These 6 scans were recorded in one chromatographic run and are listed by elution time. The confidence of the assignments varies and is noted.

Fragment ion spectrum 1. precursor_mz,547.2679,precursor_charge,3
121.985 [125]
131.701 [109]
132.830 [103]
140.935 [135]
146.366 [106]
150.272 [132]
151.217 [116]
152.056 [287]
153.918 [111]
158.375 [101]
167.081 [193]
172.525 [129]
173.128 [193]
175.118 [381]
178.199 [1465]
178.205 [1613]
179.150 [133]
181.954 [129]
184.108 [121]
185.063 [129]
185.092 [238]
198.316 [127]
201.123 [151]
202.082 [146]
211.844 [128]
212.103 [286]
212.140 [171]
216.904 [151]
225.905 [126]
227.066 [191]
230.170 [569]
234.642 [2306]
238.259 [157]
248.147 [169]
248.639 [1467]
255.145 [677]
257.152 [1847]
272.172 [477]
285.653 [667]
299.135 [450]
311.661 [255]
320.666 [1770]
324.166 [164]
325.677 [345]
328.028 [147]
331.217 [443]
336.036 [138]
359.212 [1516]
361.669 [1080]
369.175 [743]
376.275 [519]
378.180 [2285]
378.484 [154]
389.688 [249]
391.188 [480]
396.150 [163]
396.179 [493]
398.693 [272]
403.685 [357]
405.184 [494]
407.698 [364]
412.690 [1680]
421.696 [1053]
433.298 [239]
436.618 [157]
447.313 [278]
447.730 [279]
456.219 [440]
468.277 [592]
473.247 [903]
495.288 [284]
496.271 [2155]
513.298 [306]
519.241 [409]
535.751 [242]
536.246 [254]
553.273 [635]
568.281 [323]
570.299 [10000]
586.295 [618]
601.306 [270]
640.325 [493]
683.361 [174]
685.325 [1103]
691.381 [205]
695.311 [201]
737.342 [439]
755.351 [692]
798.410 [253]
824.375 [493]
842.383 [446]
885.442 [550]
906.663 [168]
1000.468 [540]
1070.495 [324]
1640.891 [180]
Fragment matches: nothing assigned
Suggested sequence: unassigned
Neutral mass: 1638.782 Da

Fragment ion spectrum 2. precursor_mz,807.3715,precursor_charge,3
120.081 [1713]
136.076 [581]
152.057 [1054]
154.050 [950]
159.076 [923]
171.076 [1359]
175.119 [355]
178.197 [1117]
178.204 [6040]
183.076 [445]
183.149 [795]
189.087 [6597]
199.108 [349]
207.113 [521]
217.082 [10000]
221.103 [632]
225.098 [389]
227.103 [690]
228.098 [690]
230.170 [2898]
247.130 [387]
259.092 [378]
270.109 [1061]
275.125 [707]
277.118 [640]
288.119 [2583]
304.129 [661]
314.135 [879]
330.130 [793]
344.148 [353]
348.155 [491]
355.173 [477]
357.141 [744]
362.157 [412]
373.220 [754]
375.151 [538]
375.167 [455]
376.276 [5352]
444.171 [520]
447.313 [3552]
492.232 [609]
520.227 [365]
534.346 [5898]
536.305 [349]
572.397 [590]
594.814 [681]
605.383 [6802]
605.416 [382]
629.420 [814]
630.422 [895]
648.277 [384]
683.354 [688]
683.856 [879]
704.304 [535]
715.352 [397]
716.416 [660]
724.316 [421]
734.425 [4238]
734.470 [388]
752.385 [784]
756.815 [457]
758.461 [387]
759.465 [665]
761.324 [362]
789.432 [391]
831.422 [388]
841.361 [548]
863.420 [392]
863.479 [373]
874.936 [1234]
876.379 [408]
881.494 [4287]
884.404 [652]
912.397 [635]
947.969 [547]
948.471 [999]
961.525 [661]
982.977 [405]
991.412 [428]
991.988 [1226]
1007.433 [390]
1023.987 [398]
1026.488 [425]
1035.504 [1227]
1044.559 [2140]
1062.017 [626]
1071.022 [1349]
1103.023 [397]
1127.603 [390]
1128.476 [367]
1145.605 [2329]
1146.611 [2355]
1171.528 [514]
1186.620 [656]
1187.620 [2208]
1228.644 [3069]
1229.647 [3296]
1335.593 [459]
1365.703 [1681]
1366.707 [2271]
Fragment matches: [(120.081, "imm. F"), (136.076, "imm. Y"), (159.076, "int AS"), (189.087, "a2"), (217.082, "b2"), (225.098, "int SH"), (230.170, "cleaved tag"), (247.130, "int HH-CO"), (270.109, "b3-H2O"), (275.125, "int HH"), (277.118, "int FE"), (288.119, "b3"), (344.148, "int SHH-H2O"), (348.155, "int FEA"), (357.141, "b4-H2O"), (362.157, "int SHH"), (375.151, "b4"), (376.276, "y1"), (444.171, "b5-H2O"), (447.313, "y2"), (534.346, "y3"), (605.383, "y4"), (683.354, "y10-CH4SO++"), (683.856, "y10-CH4SO++ isotope"), (715.352, "y10++"), (716.416, "y5-H2O"), (734.425, "y5"), (863.479, "y6-H2O"), (881.494, "y6"), (991.412, "b10"), (1044.559, "y7"), (1127.603, "y8-H2O"), (1128.476, "b11"), (1145.605, "y8"), (1146.611, "y8 isotope"), (1228.644, "y9-CH4SO"), (1229.647, "y9-CH4SO isotope"), (1365.703, "y10-CH4SO"), (1366.707, "y10-CH4SO isotope")]
Suggested sequence: SEASSFSASHHM[Oxidation]TYFEASAK[TMT6plex]
Confidence in the match: 98%
Runners-up: nothing close
Mass error: -1.1 ppm
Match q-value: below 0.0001
Species: Mus musculus
Neutral mass: 2419.093 Da

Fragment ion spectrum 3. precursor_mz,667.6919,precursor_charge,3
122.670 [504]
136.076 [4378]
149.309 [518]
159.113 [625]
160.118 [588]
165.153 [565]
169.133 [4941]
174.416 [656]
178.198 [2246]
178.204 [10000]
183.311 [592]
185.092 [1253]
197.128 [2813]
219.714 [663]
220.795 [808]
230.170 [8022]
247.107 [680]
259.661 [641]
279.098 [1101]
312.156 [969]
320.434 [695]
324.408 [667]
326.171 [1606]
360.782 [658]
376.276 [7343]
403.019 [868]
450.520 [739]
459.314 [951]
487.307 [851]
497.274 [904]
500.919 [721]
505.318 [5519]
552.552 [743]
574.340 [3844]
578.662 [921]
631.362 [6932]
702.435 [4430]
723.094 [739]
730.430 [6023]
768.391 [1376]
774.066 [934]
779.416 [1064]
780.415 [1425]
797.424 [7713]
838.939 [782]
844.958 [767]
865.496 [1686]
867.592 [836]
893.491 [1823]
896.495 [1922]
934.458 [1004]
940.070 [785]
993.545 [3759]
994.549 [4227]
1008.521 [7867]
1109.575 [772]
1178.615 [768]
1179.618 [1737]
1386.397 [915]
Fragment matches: [(136.076, "imm. Y"), (169.133, "int PV-CO"), (197.128, "int PV"), (230.170, "cleaved tag"), (279.098, "int YD"), (312.156, "int DPV"), (326.171, "int PVE"), (376.276, "y1"), (459.314, "b2"), (487.307, "y2-H2O"), (497.274, "y6++"), (505.318, "y2"), (574.340, "b3"), (631.362, "b4"), (702.435, "a5"), (730.430, "b5"), (779.416, "y4-H2O"), (797.424, "y4"), (865.496, "a6"), (893.491, "b6"), (896.495, "y5"), (993.545, "y6"), (994.549, "y6 isotope"), (1008.521, "b7")]
Suggested sequence: K[TMT6plex]TDGVYDPVEYEK[TMT6plex]
Confidence in the match: 98%
Runners-up: nothing close
Mass error: +1.5 ppm
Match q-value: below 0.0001
Species: Mus musculus
Neutral mass: 2000.054 Da

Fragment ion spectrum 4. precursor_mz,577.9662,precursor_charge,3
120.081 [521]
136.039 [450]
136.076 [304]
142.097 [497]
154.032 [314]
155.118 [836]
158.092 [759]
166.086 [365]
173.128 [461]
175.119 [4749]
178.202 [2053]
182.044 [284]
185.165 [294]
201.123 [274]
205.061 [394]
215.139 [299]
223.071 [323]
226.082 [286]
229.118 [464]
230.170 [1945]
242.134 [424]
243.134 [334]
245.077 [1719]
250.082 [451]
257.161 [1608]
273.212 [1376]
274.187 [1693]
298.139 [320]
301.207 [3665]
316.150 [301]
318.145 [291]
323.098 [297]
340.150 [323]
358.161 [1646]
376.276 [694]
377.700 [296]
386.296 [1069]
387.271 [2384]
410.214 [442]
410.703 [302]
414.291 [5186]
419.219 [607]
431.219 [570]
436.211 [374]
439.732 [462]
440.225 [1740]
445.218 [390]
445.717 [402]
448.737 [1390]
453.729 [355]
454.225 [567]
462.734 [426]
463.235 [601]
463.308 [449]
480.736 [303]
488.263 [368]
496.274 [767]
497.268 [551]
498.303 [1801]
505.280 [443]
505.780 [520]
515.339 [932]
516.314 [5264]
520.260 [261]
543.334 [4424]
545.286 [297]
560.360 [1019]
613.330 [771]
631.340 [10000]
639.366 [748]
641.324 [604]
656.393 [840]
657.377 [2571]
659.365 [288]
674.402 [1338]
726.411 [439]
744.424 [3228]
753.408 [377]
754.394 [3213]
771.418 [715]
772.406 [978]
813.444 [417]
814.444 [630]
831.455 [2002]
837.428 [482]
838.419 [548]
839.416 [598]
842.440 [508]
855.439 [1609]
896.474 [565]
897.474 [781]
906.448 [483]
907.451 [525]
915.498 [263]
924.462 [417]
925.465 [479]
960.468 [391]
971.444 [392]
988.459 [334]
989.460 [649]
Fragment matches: [(158.092, "y1-NH3"), (173.128, "int SL-CO"), (175.119, "y1"), (201.123, "int SL"), (215.139, "int LE-CO"), (229.118, "int LD"), (230.170, "cleaved tag"), (243.134, "int LE"), (245.077, "int DE"), (257.161, "y2-NH3"), (273.212, "a1"), (274.187, "y2"), (298.139, "int SLD-H2O"), (301.207, "b1"), (316.150, "int SLD"), (340.150, "int LDE-H2O"), (358.161, "int LDE"), (386.296, "a2"), (387.271, "y3"), (414.291, "b2"), (498.303, "y4-H2O"), (515.339, "a3"), (516.314, "y4"), (543.334, "b3"), (613.330, "y5-H2O"), (631.340, "y5"), (639.366, "b4-H2O"), (657.377, "b4"), (726.411, "y6-H2O"), (744.424, "y6"), (754.394, "b5"), (813.444, "y7-H2O"), (831.455, "y7"), (837.428, "b6-CH4SO"), (924.462, "b7-CH4SO"), (925.465, "b7-CH4SO isotope"), (960.468, "a7"), (988.459, "b7")]
Suggested sequence: [TMT6plex]-ALENN[Ammonia-loss]M[Oxidation]SLDEIVR
Confidence in the match: 75%
Runners-up: nothing close
Neutral mass: 1730.877 Da

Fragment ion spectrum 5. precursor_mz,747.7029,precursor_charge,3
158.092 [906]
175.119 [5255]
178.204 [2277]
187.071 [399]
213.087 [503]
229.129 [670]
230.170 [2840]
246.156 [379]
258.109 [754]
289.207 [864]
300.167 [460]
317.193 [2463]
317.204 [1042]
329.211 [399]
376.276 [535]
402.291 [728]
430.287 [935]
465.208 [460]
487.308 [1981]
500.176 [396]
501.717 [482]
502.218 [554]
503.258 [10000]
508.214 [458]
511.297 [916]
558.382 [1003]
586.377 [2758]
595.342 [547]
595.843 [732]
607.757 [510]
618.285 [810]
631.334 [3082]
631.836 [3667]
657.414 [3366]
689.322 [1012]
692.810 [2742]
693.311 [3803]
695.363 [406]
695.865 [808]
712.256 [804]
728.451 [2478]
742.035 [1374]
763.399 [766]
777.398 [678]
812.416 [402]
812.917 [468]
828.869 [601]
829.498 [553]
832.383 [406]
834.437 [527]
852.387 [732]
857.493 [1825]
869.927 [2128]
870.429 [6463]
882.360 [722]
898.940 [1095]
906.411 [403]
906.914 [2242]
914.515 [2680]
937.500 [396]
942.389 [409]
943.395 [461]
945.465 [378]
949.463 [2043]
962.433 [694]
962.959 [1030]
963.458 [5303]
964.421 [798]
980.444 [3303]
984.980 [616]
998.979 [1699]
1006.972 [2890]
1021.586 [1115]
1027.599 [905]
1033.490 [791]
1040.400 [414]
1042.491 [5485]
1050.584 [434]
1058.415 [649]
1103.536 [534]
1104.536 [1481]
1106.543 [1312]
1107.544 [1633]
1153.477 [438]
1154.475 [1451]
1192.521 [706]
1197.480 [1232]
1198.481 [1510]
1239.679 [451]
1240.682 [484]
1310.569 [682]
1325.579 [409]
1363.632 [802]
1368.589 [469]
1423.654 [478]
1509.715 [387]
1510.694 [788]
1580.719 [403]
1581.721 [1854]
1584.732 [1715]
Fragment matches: [(158.092, "y1-NH3"), (175.119, "y1"), (229.129, "y2-NH3"), (230.170, "cleaved tag"), (246.156, "y2"), (258.109, "int AEG"), (289.207, "a1"), (300.167, "y3-NH3"), (317.193, "y3"), (317.204, "b1"), (402.291, "a2"), (430.287, "b2"), (487.308, "b3"), (500.176, "int D[Cation:Na]QYA"), (503.258, "y5"), (558.382, "a4"), (586.377, "b4"), (607.757, "y11++"), (618.285, "y6"), (657.414, "b5"), (689.322, "y7"), (692.810, "y13++"), (693.311, "y13++ isotope"), (712.256, "int PD[Cation:Na]QYAD"), (728.451, "b6"), (742.035, "prec-NH3+++"), (829.498, "a7"), (852.387, "y8"), (857.493, "b7"), (906.411, "y18++"), (914.515, "b8"), (962.433, "y9-H2O"), (962.959, "y19++"), (980.444, "y9"), (1027.599, "b9"), (1197.480, "y11-NH3"), (1198.481, "y11-NH3 isotope"), (1310.569, "y12-NH3")]
Suggested sequence: [TMT6plex]-SLGVAAEGLPDQYADGEAAR with a sodium ion in place of a proton (+21.982 Da); the site is not settled
Confidence in the match: 90%
Runners-up: nothing close
Neutral mass: 2240.087 Da

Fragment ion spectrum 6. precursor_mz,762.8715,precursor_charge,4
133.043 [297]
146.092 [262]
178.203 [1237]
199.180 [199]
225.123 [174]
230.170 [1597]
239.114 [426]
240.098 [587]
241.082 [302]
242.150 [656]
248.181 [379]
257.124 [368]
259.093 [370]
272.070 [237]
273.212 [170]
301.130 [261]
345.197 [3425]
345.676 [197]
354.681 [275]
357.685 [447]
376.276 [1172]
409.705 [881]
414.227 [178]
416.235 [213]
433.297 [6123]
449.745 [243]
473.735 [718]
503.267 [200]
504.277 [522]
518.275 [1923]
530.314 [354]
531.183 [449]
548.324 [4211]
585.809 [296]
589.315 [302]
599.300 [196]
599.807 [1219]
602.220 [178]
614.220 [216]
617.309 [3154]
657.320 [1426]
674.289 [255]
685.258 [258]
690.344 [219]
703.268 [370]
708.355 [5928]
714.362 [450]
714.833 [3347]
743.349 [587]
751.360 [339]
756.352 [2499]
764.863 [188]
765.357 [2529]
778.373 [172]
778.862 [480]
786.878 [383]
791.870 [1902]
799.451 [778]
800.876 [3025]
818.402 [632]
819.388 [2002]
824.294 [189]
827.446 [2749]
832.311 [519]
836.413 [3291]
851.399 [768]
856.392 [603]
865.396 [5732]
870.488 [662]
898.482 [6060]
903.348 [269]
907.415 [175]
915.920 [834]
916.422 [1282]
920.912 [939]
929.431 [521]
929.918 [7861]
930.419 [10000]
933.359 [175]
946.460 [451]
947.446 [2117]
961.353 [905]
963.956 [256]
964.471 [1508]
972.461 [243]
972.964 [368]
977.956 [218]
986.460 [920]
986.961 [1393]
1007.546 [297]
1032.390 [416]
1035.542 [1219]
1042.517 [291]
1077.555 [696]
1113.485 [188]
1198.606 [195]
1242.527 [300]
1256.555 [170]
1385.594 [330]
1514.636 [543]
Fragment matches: [(133.043, "imm. C(cam)"), (230.170, "cleaved tag"), (241.082, "int EE-H2O"), (242.150, "int LQ"), (257.124, "int QQ"), (259.093, "int EE"), (301.130, "int HY"), (345.197, "b1"), (345.676, "y4-H2O++"), (354.681, "y4++"), (376.276, "y1"), (409.705, "y5-H2O++"), (416.235, "b2"), (433.297, "y2"), (473.735, "y6-H2O++"), (503.267, "b3"), (518.275, "b8++"), (530.314, "y3-H2O"), (531.183, "int HYDD"), (548.324, "y3"), (589.315, "a4"), (599.300, "b4-H2O"), (599.807, "b9++"), (617.309, "b4"), (657.320, "b10++"), (690.344, "y4-H2O"), (708.355, "y4"), (714.362, "b5"), (714.833, "b11++"), (756.352, "b12-H2O++"), (765.357, "b12++"), (791.870, "b13-H2O++"), (799.451, "a6"), (800.876, "b13++"), (818.402, "y5-H2O"), (819.388, "y5-NH3"), (827.446, "b6"), (836.413, "y5"), (856.392, "b14-H2O++"), (865.396, "b14++"), (870.488, "a7"), (898.482, "b7"), (920.912, "b15-H2O++"), (929.918, "b15++"), (930.419, "b15++ isotope"), (946.460, "y6-H2O"), (947.446, "y6-NH3"), (964.471, "y6"), (986.460, "b16++"), (986.961, "b16++ isotope"), (1007.546, "a8"), (1035.542, "b8"), (1077.555, "y7"), (1198.606, "b9")]
Suggested sequence: [TMT6plex]-N[Deamidated]ASNPLAHYDDTAEEILQQC[Carbamidomethyl]DGK[TMT6plex]
Confidence in the match: 99%
Runners-up: nothing close
Mass error: +0.7 ppm
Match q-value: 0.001
Species: Mus musculus
Neutral mass: 3047.457 Da

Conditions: Taxonomy: Mus musculus. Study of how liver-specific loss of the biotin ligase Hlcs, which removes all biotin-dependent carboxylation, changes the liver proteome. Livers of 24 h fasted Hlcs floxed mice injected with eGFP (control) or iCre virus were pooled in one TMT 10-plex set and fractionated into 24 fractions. Recorded for this sample: run type: fraction series; material: liver; genotype: Hlcs floxed; time: 24 h fasted; tmt mix: eGFP-injected control and iCre-injected Hlcs liver knockout; fraction: 20. The enzyme used for digestion was trypsin. Acquired on Orbitrap Fusion Lumos with HCD.